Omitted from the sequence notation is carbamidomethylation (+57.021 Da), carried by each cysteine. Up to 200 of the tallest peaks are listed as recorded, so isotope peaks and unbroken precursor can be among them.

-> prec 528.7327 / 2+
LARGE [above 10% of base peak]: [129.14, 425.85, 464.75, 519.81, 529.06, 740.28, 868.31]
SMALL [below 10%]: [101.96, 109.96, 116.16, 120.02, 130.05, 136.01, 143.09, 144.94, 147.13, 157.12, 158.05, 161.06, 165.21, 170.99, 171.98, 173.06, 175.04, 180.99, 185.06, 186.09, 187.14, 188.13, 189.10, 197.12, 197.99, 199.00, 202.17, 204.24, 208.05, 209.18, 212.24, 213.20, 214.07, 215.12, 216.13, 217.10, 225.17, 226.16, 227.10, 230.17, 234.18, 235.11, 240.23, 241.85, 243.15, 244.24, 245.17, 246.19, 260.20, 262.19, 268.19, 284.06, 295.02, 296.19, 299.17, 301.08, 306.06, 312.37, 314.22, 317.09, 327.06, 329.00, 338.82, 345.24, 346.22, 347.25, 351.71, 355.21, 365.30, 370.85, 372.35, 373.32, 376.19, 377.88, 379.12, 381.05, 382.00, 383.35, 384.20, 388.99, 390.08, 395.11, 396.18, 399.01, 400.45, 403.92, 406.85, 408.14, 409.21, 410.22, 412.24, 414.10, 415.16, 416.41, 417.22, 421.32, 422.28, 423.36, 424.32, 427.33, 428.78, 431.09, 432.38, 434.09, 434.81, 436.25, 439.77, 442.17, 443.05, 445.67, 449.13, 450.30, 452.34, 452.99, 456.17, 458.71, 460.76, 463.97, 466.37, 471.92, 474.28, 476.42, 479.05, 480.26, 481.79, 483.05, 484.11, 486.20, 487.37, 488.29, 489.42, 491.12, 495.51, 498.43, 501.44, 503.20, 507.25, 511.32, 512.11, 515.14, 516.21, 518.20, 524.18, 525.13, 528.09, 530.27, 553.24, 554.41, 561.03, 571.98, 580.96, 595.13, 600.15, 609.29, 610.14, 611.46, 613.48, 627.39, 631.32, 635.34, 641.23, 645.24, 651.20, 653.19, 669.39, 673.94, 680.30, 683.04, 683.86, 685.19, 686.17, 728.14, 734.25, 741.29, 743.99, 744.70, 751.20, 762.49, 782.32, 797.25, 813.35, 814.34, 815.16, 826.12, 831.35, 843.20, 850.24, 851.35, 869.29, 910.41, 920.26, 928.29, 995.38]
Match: STQSEDFSR (0.99)
Modifications: none
Molecular formula: C42H65N13O19
Matched intensity: 21%
Bond coverage: 7 of 8
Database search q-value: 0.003
Protein match: Ras GTPase-activating protein nGAP (RASAL2, Q9UJF2)
Protein positions: 838-846
Organism: Homo sapiens
Precursor neutral mass: 1055.451 Da
Order not fixed by the main ion series: S1-T2
Annotated peaks: imm F (120.02) | a2 (161.06) | b2-H2O (170.99) | y1 (175.04) | b2 (189.10) | y2 (262.19) | b3-H2O (299.17) | b3 (317.09) | y3 (409.21) | y3 13C (410.22) | b5-H2O (515.14) | precursor-H2O^2 (519.81) | y4 (524.18) | y4 13C (525.13) | y5 (653.19) | y6 (740.28) | y6 13C (741.29) | y7 (868.31) | y7 13C (869.29)

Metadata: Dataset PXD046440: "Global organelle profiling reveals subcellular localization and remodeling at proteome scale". The study's record names Homo sapiens and Human coronavirus OC43. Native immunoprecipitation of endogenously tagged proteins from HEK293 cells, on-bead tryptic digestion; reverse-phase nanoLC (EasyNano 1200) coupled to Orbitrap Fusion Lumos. Protein digestion was performed with trypsin. Instrument used: Orbitrap Fusion Lumos. Fragmentation used: HCD. The fragment scans are low resolution (about ±0.5 m/z).